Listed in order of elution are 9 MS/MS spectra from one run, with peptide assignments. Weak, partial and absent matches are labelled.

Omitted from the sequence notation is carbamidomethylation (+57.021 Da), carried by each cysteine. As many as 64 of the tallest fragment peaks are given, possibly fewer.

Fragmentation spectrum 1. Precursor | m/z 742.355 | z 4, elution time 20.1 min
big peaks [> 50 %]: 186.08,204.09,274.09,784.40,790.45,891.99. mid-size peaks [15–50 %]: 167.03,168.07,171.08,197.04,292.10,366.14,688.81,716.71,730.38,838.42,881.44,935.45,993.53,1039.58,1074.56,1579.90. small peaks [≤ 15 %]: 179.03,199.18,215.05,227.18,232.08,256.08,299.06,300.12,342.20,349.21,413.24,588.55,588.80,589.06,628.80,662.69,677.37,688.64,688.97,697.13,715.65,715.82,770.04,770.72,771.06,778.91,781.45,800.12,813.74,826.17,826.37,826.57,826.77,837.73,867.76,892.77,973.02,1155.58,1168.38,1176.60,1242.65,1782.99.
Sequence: no peptide assigned

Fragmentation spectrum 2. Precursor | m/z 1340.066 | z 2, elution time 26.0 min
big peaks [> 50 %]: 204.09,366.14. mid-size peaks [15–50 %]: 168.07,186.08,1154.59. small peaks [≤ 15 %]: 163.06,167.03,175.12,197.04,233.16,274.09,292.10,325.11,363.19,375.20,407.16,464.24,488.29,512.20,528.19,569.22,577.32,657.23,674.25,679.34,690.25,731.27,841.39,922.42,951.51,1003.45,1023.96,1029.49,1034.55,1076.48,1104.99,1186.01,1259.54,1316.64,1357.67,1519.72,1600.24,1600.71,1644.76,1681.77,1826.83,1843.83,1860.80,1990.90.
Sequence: FLNLTSEK plus an N-glycan near 1728 Da; its composition is open (confidence 0.90)
Fragment annotation:
m/z 168.07: ox HexNAc-2H2O
m/z 186.08: ox HexNAc-H2O
m/z 204.09: ox HexNAc
m/z 233.16: a(2)
m/z 363.19: y(3)
m/z 366.14: ox HexHexNAc
m/z 375.20: b(3)
m/z 464.24: y(4)
m/z 488.29: b(4)
m/z 512.20: ox HexHexNAcFuc
m/z 528.19: ox Hex2HexNAc
m/z 577.32: y(5)
m/z 679.34: Y2^2+
m/z 841.39: Y4^2+
m/z 922.42: Y5^2+
m/z 951.51: Y0
m/z 1154.59: Y1
m/z 1357.67: Y2
m/z 1519.72: Y3
m/z 1681.77: Y4
m/z 1843.83: Y5

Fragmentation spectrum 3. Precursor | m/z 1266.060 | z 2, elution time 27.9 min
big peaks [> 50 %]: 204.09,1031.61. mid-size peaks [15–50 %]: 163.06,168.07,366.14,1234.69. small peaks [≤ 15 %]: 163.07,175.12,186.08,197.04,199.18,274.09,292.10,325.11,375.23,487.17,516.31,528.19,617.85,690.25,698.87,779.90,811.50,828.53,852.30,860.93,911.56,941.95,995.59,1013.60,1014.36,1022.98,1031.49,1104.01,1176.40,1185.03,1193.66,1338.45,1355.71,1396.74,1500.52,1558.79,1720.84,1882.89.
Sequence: LLNLTVR carrying about 1703 Da of N-glycan of unsettled composition (confidence 0.90)
Fragment annotation:
m/z 168.07: ox HexNAc-2H2O
m/z 175.12: y(1)
m/z 186.08: ox HexNAc-H2O
m/z 199.18: a(2)
m/z 204.09: ox HexNAc
m/z 366.14: ox HexHexNAc
m/z 375.23: y(3)
m/z 516.31: Y1^2+
m/z 528.19: ox Hex2HexNAc
m/z 617.85: Y2^2+
m/z 698.87: Y3^2+
m/z 779.90: Y4^2+
m/z 828.53: Y0
m/z 860.93: Y5^2+
m/z 1031.61: Y1
m/z 1234.69: Y2
m/z 1396.74: Y3
m/z 1558.79: Y4
m/z 1720.84: Y5

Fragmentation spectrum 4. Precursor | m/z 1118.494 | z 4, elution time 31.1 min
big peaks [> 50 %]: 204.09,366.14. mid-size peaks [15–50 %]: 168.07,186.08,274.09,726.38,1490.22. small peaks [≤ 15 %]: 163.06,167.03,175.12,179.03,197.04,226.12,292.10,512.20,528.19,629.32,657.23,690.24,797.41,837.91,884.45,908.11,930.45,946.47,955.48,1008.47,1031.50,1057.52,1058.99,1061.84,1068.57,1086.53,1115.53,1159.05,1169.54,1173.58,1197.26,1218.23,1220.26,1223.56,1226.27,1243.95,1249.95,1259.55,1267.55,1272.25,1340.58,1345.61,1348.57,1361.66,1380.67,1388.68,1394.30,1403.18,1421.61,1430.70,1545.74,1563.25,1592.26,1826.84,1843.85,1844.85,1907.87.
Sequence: FVNVTVTPEDQCRPNNVCTGVLTR plus an N-glycan of composition HexNAc3Hex4Fuc1NeuAc1 (+1694.603 Da), site not determined (confidence 0.90)
Fragment annotation:
m/z 168.07: ox HexNAc-2H2O
m/z 175.12: y(1)
m/z 186.08: ox HexNAc-H2O
m/z 204.09: ox HexNAc
m/z 274.09: ox NeuAc-H2O
m/z 292.10: ox NeuAc
m/z 366.14: ox HexHexNAc
m/z 512.20: ox HexHexNAcFuc
m/z 528.19: ox Hex2HexNAc
m/z 657.23: ox HexHexNAcNeuAc
m/z 837.91: y(14)^2+
m/z 1008.47: y(17)^2+
m/z 1058.99: y(18)^2+
m/z 1115.53: Y3^3+
m/z 1159.05: y(20)^2+
m/z 1169.54: Y4^3+
m/z 1223.56: Y5^3+
m/z 1388.68: Y0^2+
m/z 1490.22: Y1^2+
m/z 1563.25: Y1+Fuc^2+

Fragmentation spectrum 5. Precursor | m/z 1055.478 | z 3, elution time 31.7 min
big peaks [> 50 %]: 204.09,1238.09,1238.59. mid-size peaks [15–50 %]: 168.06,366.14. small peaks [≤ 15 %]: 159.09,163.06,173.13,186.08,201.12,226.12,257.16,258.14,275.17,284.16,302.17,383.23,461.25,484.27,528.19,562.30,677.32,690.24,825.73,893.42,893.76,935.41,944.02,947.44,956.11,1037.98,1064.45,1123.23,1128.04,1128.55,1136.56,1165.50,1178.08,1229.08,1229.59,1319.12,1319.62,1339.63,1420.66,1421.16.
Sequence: SITVTLGAHN(+892.32)ITEEEDTWQK (confidence 0.90)
Intensity explained: 92%
Fragment annotation:
m/z 159.09: immonium W
m/z 168.06: ox HexNAc-2H2O
m/z 173.13: a(2)
m/z 186.08: ox HexNAc-H2O
m/z 201.12: b(2)
m/z 204.09: ox HexNAc
m/z 257.16: y(2)-18
m/z 258.14: y(2)-17
m/z 275.17: y(2)
m/z 284.16: b(3)-18
m/z 302.17: b(3)
m/z 366.14: ox HexHexNAc
m/z 383.23: b(4)-18
m/z 461.25: y(3)
m/z 484.27: b(5)-18
m/z 528.19: ox Hex2HexNAc
m/z 562.30: y(4)
m/z 677.32: y(5)
m/z 825.73: Y1^3+
m/z 893.42: Y2^3+
m/z 893.76: Y2^3+ M+1
m/z 935.41: y(7)
m/z 947.44: Y3^3+
m/z 1064.45: y(8)
m/z 1136.56: Y0^2+
m/z 1165.50: y(9)
m/z 1238.09: Y1^2+
m/z 1238.59: Y1^2+ M+1
m/z 1339.63: Y2^2+
m/z 1420.66: Y3^2+
m/z 1421.16: Y3^2+ M+1

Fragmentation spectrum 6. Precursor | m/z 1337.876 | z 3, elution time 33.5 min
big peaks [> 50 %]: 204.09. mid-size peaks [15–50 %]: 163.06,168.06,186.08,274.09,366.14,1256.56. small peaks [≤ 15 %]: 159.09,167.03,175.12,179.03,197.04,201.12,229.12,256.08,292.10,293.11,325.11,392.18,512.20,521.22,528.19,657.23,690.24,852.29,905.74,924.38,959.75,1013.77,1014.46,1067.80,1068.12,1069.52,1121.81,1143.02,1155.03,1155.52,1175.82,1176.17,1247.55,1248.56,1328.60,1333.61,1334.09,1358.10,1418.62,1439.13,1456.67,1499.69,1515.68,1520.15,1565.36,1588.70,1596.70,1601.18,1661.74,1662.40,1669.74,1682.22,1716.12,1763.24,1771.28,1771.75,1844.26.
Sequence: DLYEYSWVQGPLHSNETDR, glycosylated (about 1703 Da of glycan, composition uncertain) (confidence 0.90)
Fragment annotation:
m/z 159.09: immonium W
m/z 168.06: ox HexNAc-2H2O
m/z 175.12: y(1)
m/z 186.08: ox HexNAc-H2O
m/z 201.12: a(2)
m/z 204.09: ox HexNAc
m/z 229.12: b(2)
m/z 293.11: int. YE
m/z 366.14: ox HexHexNAc
m/z 392.18: b(3)
m/z 521.22: b(4)
m/z 528.19: ox Hex2HexNAc
m/z 905.74: Y2^3+
m/z 959.75: Y3^3+
m/z 1013.77: Y4^3+
m/z 1067.80: Y5^3+
m/z 1155.03: Y0^2+
m/z 1256.56: Y1^2+
m/z 1358.10: Y2^2+
m/z 1439.13: Y3^2+
m/z 1520.15: Y4^2+
m/z 1601.18: Y5^2+

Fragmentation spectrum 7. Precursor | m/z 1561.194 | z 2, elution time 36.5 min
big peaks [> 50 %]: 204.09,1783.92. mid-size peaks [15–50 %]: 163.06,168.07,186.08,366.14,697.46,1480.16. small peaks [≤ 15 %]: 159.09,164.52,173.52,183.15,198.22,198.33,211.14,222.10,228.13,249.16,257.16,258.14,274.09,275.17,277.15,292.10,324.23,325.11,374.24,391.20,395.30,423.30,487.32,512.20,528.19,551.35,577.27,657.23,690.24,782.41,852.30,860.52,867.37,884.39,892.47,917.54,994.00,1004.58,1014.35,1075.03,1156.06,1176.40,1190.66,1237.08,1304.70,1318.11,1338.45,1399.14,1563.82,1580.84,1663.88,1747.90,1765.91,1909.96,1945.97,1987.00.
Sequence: IYNWSGYPLLVQK plus an N-glycan near 1541 Da; its composition is open (confidence 0.90)
Fragment annotation:
m/z 159.09: immonium W
m/z 168.07: ox HexNAc-2H2O
m/z 183.15: int. PL-28
m/z 186.08: ox HexNAc-H2O
m/z 204.09: ox HexNAc
m/z 211.14: int. PL
m/z 228.13: int. VQ
m/z 249.16: a(2)
m/z 257.16: y(2)-18
m/z 258.14: y(2)-17
m/z 275.17: y(2)
m/z 277.15: b(2)
m/z 324.23: int. PLL
m/z 366.14: ox HexHexNAc
m/z 374.24: y(3)
m/z 391.20: b(3)
m/z 423.30: int. PLLV
m/z 487.32: y(4)
m/z 528.19: ox Hex2HexNAc
m/z 551.35: int. PLLVQ
m/z 577.27: b(4)
m/z 697.46: y(6)
m/z 860.52: y(7)
m/z 867.37: b(7)-17
m/z 884.39: b(7)
m/z 892.47: Y1^2+
m/z 917.54: y(8)
m/z 994.00: Y2^2+
m/z 1004.58: y(9)
m/z 1075.03: Y3^2+
m/z 1156.06: Y4^2+
m/z 1190.66: y(10)
m/z 1237.08: Y5^2+
m/z 1304.70: y(11)
m/z 1580.84: Y0
m/z 1783.92: Y1
m/z 1987.00: Y2

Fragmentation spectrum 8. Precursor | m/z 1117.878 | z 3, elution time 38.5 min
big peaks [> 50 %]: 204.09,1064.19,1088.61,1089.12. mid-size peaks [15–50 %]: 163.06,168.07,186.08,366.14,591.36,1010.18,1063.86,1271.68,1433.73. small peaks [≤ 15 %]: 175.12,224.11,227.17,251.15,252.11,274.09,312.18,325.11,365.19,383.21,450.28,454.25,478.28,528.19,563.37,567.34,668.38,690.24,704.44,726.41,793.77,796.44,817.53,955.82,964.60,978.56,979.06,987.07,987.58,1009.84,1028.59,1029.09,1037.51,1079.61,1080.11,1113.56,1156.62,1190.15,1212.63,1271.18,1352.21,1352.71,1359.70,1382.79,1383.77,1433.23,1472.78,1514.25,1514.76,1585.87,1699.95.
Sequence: ILNHLLLFVNQTLAAHR with an N-glycan of about 1378 Da, composition not settled (confidence 0.90)
Fragment annotation:
m/z 168.07: ox HexNAc-2H2O
m/z 175.12: y(1)
m/z 186.08: ox HexNAc-H2O
m/z 204.09: ox HexNAc
m/z 224.11: int. NH-28
m/z 227.17: b(2)
m/z 251.15: int. HL
m/z 252.11: int. NH
m/z 312.18: y(2)
m/z 365.19: int. LNH
m/z 366.14: ox HexHexNAc
m/z 383.21: y(3)
m/z 450.28: a(4)
m/z 454.25: y(4)
m/z 478.28: b(4)
m/z 528.19: ox Hex2HexNAc
m/z 563.37: a(5)
m/z 567.34: y(5)
m/z 591.36: b(5)
m/z 668.38: y(6)
m/z 704.44: b(6)
m/z 793.77: Y2^3+
m/z 796.44: y(7)
m/z 817.53: b(7)
m/z 955.82: Y5^3+
m/z 964.60: b(8)
m/z 987.07: Y0^2+
m/z 987.58: Y0^2+ M+1
m/z 1088.61: Y1^2+
m/z 1089.12: Y1^2+ M+1
m/z 1156.62: y(10)
m/z 1190.15: Y2^2+
m/z 1271.18: Y3^2+
m/z 1271.68: Y3^2+ M+1
m/z 1352.21: Y4^2+
m/z 1352.71: Y4^2+ M+1
m/z 1382.79: y(12)
m/z 1433.23: Y5^2+
m/z 1433.73: Y5^2+ M+1

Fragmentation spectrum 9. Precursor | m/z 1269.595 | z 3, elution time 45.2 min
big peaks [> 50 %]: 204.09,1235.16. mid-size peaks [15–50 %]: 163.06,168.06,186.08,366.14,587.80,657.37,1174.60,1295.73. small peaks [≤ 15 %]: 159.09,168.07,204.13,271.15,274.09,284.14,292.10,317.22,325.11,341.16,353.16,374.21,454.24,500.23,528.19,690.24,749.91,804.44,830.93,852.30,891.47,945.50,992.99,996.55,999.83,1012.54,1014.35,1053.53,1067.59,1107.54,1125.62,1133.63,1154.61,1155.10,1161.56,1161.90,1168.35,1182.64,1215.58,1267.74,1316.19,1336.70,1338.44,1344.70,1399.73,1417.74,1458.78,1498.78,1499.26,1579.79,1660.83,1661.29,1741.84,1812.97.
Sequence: RNPNITLIGLPWSFPGWLGK carrying about 1541 Da of N-glycan of unsettled composition (confidence 0.90)
Fragment annotation:
m/z 159.09: immonium W
m/z 168.06: ox HexNAc-2H2O
m/z 186.08: ox HexNAc-H2O
m/z 204.09: ox HexNAc
m/z 204.13: y(2)
m/z 271.15: b(2)
m/z 284.14: int. PW
m/z 317.22: y(3)
m/z 341.16: int. PGW
m/z 366.14: ox HexHexNAc
m/z 454.24: int. GLPW
m/z 528.19: ox Hex2HexNAc
m/z 587.80: y(10)^2+
m/z 657.37: y(6)
m/z 804.44: y(7)
m/z 891.47: y(8)
m/z 945.50: Y3^3+
m/z 1053.53: Y5^3+
m/z 1133.63: Y0^2+
m/z 1174.60: y(10)
m/z 1235.16: Y1^2+
m/z 1336.70: Y2^2+
m/z 1344.70: y(12)
m/z 1417.74: Y3^2+
m/z 1579.79: Y5^2+

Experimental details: Proteins were digested with trypsin. The method of fragmentation was HCD.